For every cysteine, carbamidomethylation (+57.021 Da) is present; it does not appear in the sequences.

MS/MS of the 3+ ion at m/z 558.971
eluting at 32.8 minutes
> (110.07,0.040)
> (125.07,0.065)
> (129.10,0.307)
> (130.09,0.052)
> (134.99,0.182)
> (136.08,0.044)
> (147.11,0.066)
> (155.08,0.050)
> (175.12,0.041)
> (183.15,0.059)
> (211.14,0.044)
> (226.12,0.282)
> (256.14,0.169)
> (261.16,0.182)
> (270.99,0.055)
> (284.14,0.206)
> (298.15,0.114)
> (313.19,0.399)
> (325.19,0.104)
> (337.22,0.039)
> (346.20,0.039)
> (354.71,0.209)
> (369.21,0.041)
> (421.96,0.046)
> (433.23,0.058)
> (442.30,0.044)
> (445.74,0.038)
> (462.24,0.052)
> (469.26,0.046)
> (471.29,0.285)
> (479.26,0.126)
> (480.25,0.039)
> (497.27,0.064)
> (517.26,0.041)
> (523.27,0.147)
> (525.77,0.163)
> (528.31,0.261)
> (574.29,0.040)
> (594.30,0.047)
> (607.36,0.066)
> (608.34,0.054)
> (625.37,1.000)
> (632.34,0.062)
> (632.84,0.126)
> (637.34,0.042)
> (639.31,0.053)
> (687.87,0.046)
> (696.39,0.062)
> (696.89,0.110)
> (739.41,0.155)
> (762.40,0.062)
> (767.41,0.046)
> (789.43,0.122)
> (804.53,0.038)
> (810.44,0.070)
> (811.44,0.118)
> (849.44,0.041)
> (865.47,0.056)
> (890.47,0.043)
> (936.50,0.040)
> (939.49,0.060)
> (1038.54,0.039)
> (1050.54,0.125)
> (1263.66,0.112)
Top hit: PWKPQVEANPGPLNK
Assignment confidence: 0.99
Alternative assignments: none in contention
Modified residues: none
Elemental formula: C77H119N21O21
Intensity explained: 69%
Observed mass: 1673.891 Da
Residues the ladder does not order: P4-Q5, P12-L13
Peak identities:
ion	m/z
y1-H2O	129.10
y1-NH3	130.09
y1	147.11
internal-PG	155.08
internal-PL-CO	183.15
internal-PL	211.14
internal-PQ	226.12
a2	256.14
y2	261.16
b2	284.14
y6^2+	313.19
internal-PQV	325.19
b7^2+	433.23
y4	471.29
b9-NH3^2+	517.26
b9^2+	525.77
y5	528.31
b10^2+	574.29
b11-NH3^2+	594.30
y6-NH3	608.34
y6	625.37
y12^2+	632.34
b5	637.34
internal-PQVEAN	639.31
y13-NH3^2+	687.87
y13^2+	696.39
y7	739.41
y14^2+	789.43
y8	810.44
b7	865.47
b8	936.50
y9	939.49
b9	1050.54
y12	1263.66

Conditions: The sample comes from Homo sapiens. The digesting enzyme was trypsin. Fragmentation: HCD.